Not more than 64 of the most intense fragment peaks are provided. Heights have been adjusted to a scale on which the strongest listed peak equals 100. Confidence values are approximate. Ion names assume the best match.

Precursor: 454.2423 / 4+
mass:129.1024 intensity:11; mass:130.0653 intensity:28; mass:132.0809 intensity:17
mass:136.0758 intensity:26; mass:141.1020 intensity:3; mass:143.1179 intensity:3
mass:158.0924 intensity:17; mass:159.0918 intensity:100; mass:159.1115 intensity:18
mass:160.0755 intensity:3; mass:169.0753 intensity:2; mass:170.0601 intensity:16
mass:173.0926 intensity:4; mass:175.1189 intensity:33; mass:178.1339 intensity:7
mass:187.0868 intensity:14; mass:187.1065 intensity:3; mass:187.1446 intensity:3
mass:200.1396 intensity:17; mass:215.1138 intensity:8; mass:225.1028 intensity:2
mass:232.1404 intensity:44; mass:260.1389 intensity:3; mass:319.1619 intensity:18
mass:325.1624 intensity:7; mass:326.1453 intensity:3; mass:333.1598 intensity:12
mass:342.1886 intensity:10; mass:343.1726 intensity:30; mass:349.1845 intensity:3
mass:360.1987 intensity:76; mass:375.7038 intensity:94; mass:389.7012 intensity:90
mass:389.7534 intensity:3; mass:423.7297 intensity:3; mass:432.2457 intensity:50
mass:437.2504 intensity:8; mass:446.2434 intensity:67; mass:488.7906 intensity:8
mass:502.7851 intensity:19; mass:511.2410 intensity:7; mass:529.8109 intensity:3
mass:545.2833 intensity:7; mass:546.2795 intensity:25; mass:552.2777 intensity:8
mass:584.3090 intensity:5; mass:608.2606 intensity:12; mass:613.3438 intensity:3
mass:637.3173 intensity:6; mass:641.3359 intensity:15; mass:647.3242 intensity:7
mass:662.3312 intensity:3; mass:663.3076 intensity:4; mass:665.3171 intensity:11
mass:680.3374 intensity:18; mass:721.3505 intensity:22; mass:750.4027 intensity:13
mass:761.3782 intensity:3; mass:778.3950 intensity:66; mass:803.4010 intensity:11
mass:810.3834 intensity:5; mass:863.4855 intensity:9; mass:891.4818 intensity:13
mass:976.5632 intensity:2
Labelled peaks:
159.09	imm. W
389.70	b7++
360.20	y3+
446.24	b8++
778.40	b7+
232.14	y2+
175.12	y1+
343.17	y3-NH3+
136.08	imm. Y
546.28	y4+
502.79	b9++
158.09	y1-NH3+
200.14	a3+
641.34	b6+
891.48	b8+
750.40	a7+
342.19	y3-H2O+
863.49	a8+
215.11	y2-NH3+
647.32	y5+
810.38	y6+
143.12	a2+
613.34	a6+
260.14	b7+++
Proposed sequence: LGGREQHIIYTWQGR (99%)
Mods: none
Formula: C81H124N26O22
Calculated mass: 1812.9383 Da
Precursor mass error: +1.0 ppm
Share of listed intensity explained: 60%
Bonds covered: 9 of 14
Organism: Salmo salar

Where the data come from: The analysed material came from Salmo salar. The digest was prepared with trypsin. Which instrument and fragmentation? Q Exactive and HCD.